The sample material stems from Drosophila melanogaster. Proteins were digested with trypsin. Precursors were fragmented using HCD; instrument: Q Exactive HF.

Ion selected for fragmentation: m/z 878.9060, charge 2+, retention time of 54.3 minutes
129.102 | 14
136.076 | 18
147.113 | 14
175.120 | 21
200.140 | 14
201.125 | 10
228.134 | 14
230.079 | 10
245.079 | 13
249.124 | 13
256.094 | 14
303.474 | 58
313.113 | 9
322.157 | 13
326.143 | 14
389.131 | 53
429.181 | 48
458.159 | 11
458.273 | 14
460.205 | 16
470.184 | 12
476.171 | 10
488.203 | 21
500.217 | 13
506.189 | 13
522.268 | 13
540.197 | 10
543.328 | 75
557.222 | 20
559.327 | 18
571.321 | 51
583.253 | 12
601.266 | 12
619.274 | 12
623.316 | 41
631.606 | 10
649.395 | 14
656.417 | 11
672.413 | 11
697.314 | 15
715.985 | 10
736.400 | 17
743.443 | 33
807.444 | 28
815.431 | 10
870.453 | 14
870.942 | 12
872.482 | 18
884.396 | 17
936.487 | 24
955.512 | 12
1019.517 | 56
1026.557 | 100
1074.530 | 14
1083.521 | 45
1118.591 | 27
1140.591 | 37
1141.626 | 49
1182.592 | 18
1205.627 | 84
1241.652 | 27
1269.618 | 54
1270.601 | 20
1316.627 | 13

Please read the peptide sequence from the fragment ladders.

The 2+ precursor ion, m/z 878.9060, has neutral mass 1755.797 Da.

Reading the y ions from the C-terminus, with water plus a proton (19.018) as the start:
y1 175.120: +156.102 = R
y2 322.157: +147.037 = M(+15.99)
y4 522.268: +200.111 = a mass that would fit L/I + S, or T + V
y5 623.316: +101.048 = T
y6 736.400: +113.084 = L/I
y7 807.444: +71.044 = A
y8 936.487: +129.043 = E
y9 1083.521: +147.034 = M(+15.99)
y10 1182.592: +99.071 = V
y11 1269.618: +87.026 = S
Gap between the last y ion and the whole peptide (MH+): 487.19 = an unassigned stretch

b series | from N-terminus | start H+ (1.007):
b? 389.131: +388.124 = an unassigned stretch
b? 488.203: +99.072 = V

Putting the steps together: <388.124>VSVM(ox)EALT<200.111>M(ox)R. This is not a full sequence. Mass does not tell L from I, so L stands for either.

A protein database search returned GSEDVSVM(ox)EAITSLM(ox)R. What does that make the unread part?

- GSED: calculated 388.123, observed 388.124
- SL: calculated 200.116, observed 200.111
Total: 1755.802 Da calculated, 1755.797 Da from the precursor.

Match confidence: 99%
Assigned peaks:
* 175.120 = y1
* 256.094 = b3-H2O
* 322.157 = y2
* 389.131 = b4
* 458.273 = y4-CH4SO
* 460.205 = a5
* 470.184 = b5-H2O
* 488.203 = b5
* 522.268 = y4
* 557.222 = b6-H2O
* 623.316 = y5
* 736.400 = y6
* 807.444 = y7
* 872.482 = y8-CH4SO
* 936.487 = y8
* 1019.517 = y9-CH4SO
* 1083.521 = y9
* 1118.591 = y10-CH4SO
* 1182.592 = y10
* 1205.627 = y11-CH4SO
* 1269.618 = y11
Likely also present: QM(ox)LGATNPADSLPGTIR [z=2] - y5 543.328, y7 743.443, y10 1026.557, y12 1241.652